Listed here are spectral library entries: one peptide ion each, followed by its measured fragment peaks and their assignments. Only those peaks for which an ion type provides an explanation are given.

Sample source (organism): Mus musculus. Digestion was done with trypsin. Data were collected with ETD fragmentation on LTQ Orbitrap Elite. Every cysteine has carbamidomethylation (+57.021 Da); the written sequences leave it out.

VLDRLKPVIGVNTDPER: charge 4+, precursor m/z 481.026
159.100:69 "z1"
175.118:12 "y1"
230.187:40 "c2"
345.214:45 "c3"
420.276:15 "c7²⁺"
500.222:71 "z4"
501.313:61 "c4"
526.352:40 "c9²⁺"
554.867:27 "c10²⁺"
601.269:40 "z5"
602.668:13 "z16³⁺"
603.003:19 "z16³⁺ isotope"
604.399:34 "c11²⁺"
614.398:89 "c5"
654.854:66 "z12²⁺"
661.420:43 "c12²⁺"
711.398:45 "z13²⁺"
711.933:100 "c13²⁺"
715.309:32 "z6"
789.448:35 "z14²⁺"
814.378:21 "z7"
815.393:13 "z7+H"
846.963:39 "z15²⁺"
871.396:33 "z8"
872.415:12 "z8+H"
882.501:57 "c16²⁺"
883.005:68 "c16²⁺ isotope"
984.486:15 "z9"
1084.561:13 "z10+H"
1309.711:22 "z12+H"
1422.789:19 "z13+H"
How sure: very strong

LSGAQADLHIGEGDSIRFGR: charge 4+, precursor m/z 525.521
159.100:76 "z1"
218.150:17 "c2"
275.171:30 "c3"
346.208:37 "c4"
360.207:11 "z6²⁺"
363.190:50 "z3"
417.721:16 "z7²⁺"
446.231:13 "z8²⁺"
474.267:48 "c5"
510.753:37 "z9²⁺"
519.288:14 "z4"
539.264:23 "z10²⁺"
540.792:9 "c11²⁺"
545.304:40 "c6"
595.805:14 "z11²⁺"
633.828:8 "c13²⁺"
657.322:16 "z19³⁺"
657.659:25 "z19³⁺ isotope"
660.331:33 "c7"
720.416:11 "z6+H"
720.879:29 "z13²⁺"
778.391:30 "z14²⁺"
778.892:31 "z14²⁺ isotope"
791.393:10 "c16²⁺"
813.909:44 "z15²⁺"
814.411:48 "z15²⁺ isotope"
835.442:15 "z7+H"
869.447:53 "c17²⁺"
877.937:31 "z16²⁺"
892.459:11 "z8+H"
910.473:12 "c9"
913.457:24 "z17²⁺"
941.971:17 "z18²⁺"
942.471:25 "z18²⁺ isotope"
971.493:100 "c19²⁺"
1078.527:13 "z10+H"
1080.578:44 "c11"
1191.606:9 "z11+H"
1209.619:15 "c12"
1266.646:20 "c13"
1381.667:14 "c14"
1556.779:14 "z14+H"
1627.809:18 "z15+H"
1755.873:14 "z16+H"
1826.921:11 "z17+H"
1883.948:9 "c18-H"
How sure: very strong

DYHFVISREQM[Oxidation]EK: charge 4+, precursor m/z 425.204
147.113:8 "y1"
260.136:38 "z2"
296.125:8 "c2"
407.172:69 "z3"
410.691:47 "z6²⁺"
433.182:67 "c3"
454.205:15 "z7²⁺"
518.272:56 "c8²⁺"
535.231:92 "z4"
580.250:14 "c4"
582.793:96 "c9²⁺"
633.817:67 "z10²⁺"
646.822:81 "c10²⁺"
664.272:54 "z5"
720.340:40 "c11²⁺"
784.862:91 "c12²⁺"
785.362:100 "c12²⁺ isotope"
792.404:14 "c6"
879.436:40 "c7"
1035.539:8 "c8"
1164.584:13 "c9"
1267.633:30 "z10+H"
How sure: very strong